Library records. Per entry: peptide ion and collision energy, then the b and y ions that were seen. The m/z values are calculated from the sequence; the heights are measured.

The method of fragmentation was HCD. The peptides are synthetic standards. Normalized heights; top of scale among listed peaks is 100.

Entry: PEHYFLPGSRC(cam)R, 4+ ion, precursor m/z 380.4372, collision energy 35
(175.1190,3) "y1", (182.5844,1) "b3 2+", (227.1026,1) "b2", (244.7905,5) "y6 3+", (246.1290,1) "y3 2+"
(264.1161,1) "b4 2+", (289.6450,1) "y4 2+", (318.1557,10) "y5 2+", (335.1496,2) "y2", (337.6503,1) "b5 2+"
(364.1616,21) "b3", (366.6821,100) "y6 2+", (423.2242,14) "y7 2+", (431.5487,2) "y10 3+", (496.7584,11) "y8 2+"
(527.2249,10) "b4", (578.2827,7) "y4", (578.2900,7) "y9 2+", (635.3042,1) "y5", (674.2933,4) "b5"
(732.3570,3) "y6"

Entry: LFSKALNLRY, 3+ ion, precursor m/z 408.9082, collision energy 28
(182.0812,1) "y1", (261.1598,5) "b2", (338.1823,4) "y2", (439.2664,28) "y7 2+", (451.2664,8) "y3"
(482.7823,73) "y8 2+", (547.3239,14) "b5", (556.3166,100) "y9 2+", (565.3093,21) "y4", (660.4079,1) "b6"
(678.3933,28) "y5", (749.4304,73) "y6", (774.4509,1) "b7", (877.5254,8) "y7", (964.5574,3) "y8"

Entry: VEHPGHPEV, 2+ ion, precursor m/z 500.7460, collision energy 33
(229.1183,25) "b2", (247.1288,7) "y2", (344.1816,77) "y3", (366.1772,60) "b3", (386.6905,46) "y7 2+"
(442.2065,17) "b8 2+", (451.2118,6) "y8 2+", (481.2405,10) "y4", (520.2514,8) "b5", (538.2620,12) "y5"
(635.3148,100) "y6", (657.3104,29) "b6", (754.3631,9) "b7", (772.3737,14) "y7", (901.4163,5) "y8"

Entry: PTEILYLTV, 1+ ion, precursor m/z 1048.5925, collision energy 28
(199.1077,9) "b2", (328.1503,65) "b3", (441.2344,91) "b4", (554.3184,69) "b5", (717.3818,100) "b6"
(830.4658,32) "b7", (931.5135,14) "b8"

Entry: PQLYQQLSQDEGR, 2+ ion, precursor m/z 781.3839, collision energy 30
(175.1190,4) "y1", (226.1186,100) "b2", (232.1404,14) "y2", (339.2027,54) "b3", (361.1830,24) "y3"
(476.2100,9) "y4", (502.2660,15) "b4", (530.7545,1) "y9 2+", (604.2686,8) "y5", (630.3246,8) "b5"
(691.3005,41) "y6", (732.8575,3) "y12 2+", (758.3832,8) "b6", (804.3846,30) "y7", (871.4672,6) "b7"
(932.4432,32) "y8", (958.4993,1) "b8", (1060.5018,35) "y9", (1086.5579,1) "b9", (1201.5848,2) "b10"
(1223.5651,45) "y10", (1330.6273,1) "b11", (1336.6492,42) "y11", (1464.7078,3) "y12"

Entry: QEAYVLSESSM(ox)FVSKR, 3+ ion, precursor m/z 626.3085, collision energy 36
(175.1190,100) "y1", (258.1085,69) "b2", (329.1456,57) "b3", (390.2459,97) "y3", (392.2127,13) "y6 2+"
(479.2448,26) "y8 2+", (489.3144,83) "y4", (543.7661,18) "y9 2+", (587.2820,79) "y10 2+", (636.3828,96) "y5"
(643.8241,53) "y11 2+", (783.4182,26) "y6", (870.4502,58) "y7", (957.4822,82) "y8", (1086.5248,22) "y9"
(1173.5569,51) "y10"

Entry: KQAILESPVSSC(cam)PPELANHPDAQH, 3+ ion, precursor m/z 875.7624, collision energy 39
(110.0708,70) "H immonium", (156.0768,100) "y1", (257.1608,11) "b2", (284.1297,19) "y5 2+", (328.1979,14) "b3"
(352.6592,1) "y6 2+", (355.1725,17) "y3", (385.7240,1) "b7 2+", (434.2504,7) "b8 2+", (441.2820,23) "b4"
(470.1994,10) "y4", (483.7846,2) "b9 2+", (501.7412,3) "y9 2+", (527.3006,3) "b10 2+", (554.3661,15) "b5"
(566.2625,2) "y10 2+", (567.2521,74) "y5", (614.7889,10) "y11 2+", (663.3153,18) "y12 2+", (683.4086,16) "b6"
(704.3110,14) "y6", (743.3306,2) "y13 2+", (770.4407,38) "b7", (818.3540,8) "y7", (867.4935,2) "b8"
(889.3911,10) "y8", (928.4232,2) "y17 2+", (966.5618,8) "b9", (1002.4752,8) "y9", (1053.5939,3) "b10"
(1131.5178,4) "y10", (1140.6259,3) "b11", (1171.5759,5) "b22 2+", (1228.5706,12) "y11", (1300.6566,2) "b12"
(1325.6233,11) "y12"

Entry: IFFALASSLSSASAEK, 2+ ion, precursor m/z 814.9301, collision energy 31
(147.1128,5) "y1", (261.1598,66) "b2", (276.1554,4) "y2", (347.1925,8) "y3", (408.2282,43) "b3"
(434.2245,22) "y4", (479.2653,40) "b4", (505.2617,14) "y5", (592.2937,18) "y6", (663.3865,6) "b6"
(679.3257,36) "y7", (792.4098,23) "y8", (879.4418,36) "y9", (966.4738,85) "y10", (1037.5110,100) "y11"
(1150.5950,39) "y12", (1221.6321,26) "y13", (1368.7006,23) "y14", (1515.7689,1) "y15"

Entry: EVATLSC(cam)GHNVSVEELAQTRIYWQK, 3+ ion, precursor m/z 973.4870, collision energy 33
(147.1128,40) "y1", (229.1183,100) "b2", (275.1714,39) "y2", (300.1554,46) "b3", (401.2031,29) "b4"
(461.2507,35) "y3", (624.3140,36) "y4", (982.5154,17) "y16 2+", (1051.0449,18) "y17 2+", (1122.6055,47) "y8"
(1159.5709,28) "y19 2+", (1168.5415,19) "b11", (1193.6426,69) "y9", (1203.0869,31) "y20 2+", (1306.7267,27) "y10"
(1435.7692,28) "y11"

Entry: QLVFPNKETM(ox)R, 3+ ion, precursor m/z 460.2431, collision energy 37
(175.1190,46) "y1", (212.1047,49) "y3 2+", (242.1499,10) "b2", (322.1544,3) "y2", (340.6734,12) "y5 2+"
(341.2183,3) "b3", (397.6949,31) "y6 2+", (423.2020,34) "y3", (446.2213,100) "y7 2+", (519.7555,21) "y8 2+"
(552.2446,56) "y4", (680.3396,38) "y5", (794.3825,36) "y6", (891.4353,25) "y7"

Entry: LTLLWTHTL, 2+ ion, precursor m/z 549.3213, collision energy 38
(132.1019,18) "y1", (215.1390,100) "b2", (233.1496,21) "y2", (328.2231,19) "b3", (370.2085,95) "y3"
(471.2562,46) "y4", (657.3355,62) "y5", (770.4196,34) "y6", (865.4930,18) "b7", (883.5036,9) "y7"
(984.5513,10) "y8"

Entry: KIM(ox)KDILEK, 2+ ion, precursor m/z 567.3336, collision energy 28
(147.1128,100) "y1", (276.1554,50) "y2", (502.3235,57) "y4", (503.2861,78) "y8 2+", (632.3436,35) "b5"
(858.5117,36) "b7", (892.4808,64) "y7", (987.5543,83) "b8", (1005.5649,97) "y8"

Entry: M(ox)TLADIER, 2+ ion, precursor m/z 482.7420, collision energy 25
(175.1190,7) "y1", (249.0903,61) "b2", (302.1585,1) "y5 2+", (304.1616,8) "y2", (358.7005,6) "y6 2+"
(362.1744,18) "b3", (417.2456,20) "y3", (433.2115,4) "b4", (532.2725,39) "y4", (548.2385,2) "b5"
(603.3097,100) "y5", (716.3937,82) "y6", (817.4414,19) "y7"

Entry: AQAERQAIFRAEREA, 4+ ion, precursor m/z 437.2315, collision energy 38
(200.1030,17) "b2", (219.0975,1) "y2", (271.1401,1) "b3", (278.6455,2) "b5 2+", (342.6748,1) "b6 2+"
(366.1934,2) "y6 2+", (375.1987,8) "y3", (439.7276,12) "y7 2+", (449.5811,32) "y11 3+", (492.5953,67) "y12 3+"
(496.2696,22) "y8 2+", (504.2412,10) "y4", (516.2744,100) "y13 3+", (531.7881,20) "y9 2+", (552.9570,7) "b14 3+"
(556.2838,15) "b5", (558.9605,29) "y14 3+", (575.2784,20) "y5", (586.3202,1) "b10 2+", (595.8174,19) "y10 2+"
(684.3423,2) "b6", (686.3600,2) "b12 2+"